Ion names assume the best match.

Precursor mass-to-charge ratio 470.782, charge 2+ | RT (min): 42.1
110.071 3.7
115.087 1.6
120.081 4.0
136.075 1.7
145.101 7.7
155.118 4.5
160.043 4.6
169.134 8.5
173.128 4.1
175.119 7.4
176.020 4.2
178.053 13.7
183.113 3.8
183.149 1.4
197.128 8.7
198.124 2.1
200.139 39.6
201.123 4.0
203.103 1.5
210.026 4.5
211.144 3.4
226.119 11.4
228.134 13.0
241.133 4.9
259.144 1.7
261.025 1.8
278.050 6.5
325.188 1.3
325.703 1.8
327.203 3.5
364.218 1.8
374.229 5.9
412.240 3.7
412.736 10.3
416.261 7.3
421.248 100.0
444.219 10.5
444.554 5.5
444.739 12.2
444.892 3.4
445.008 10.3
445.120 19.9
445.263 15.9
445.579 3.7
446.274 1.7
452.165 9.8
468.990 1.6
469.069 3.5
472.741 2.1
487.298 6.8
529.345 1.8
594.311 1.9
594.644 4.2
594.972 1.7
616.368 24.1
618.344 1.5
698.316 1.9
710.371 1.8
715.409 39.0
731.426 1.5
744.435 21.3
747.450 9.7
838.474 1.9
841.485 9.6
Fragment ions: 169.134 (a2); 175.119 (y1); 197.128 (b2); 325.188 (b3); 412.240 (y7-H2O++); 412.736 (y7-NH3++); 416.261 (y3); 421.248 (y7++); 529.345 (y4); 744.435 (y6); 841.485 (y7)
Proposed peptides:
#1 VPQSIQIR (confidence 99%)
Molecular formula: C41H73N13O12; Monoisotopic mass: 939.5502 Da; Intensity explained: 33%; Bond coverage: 6 of 7; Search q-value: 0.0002; Source protein: Rho GTPase-activating protein 21 (Arhgap21, A0A8I6GDA1); Protein positions: 450-457; Precursor neutral mass: 939.549 Da; Order not fixed by the main ion series: Q6-I7

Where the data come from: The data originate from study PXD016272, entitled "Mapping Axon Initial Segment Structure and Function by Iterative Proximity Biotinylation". The sample originates from Rattus norvegicus. Experimental condition: strain: Sprague-Dawley; material: primary hippocampal neurons; extract: streptavidin pull-down of biotinylated proteins. Enzymatic digestion was performed using trypsin. Fragmentation used: HCD.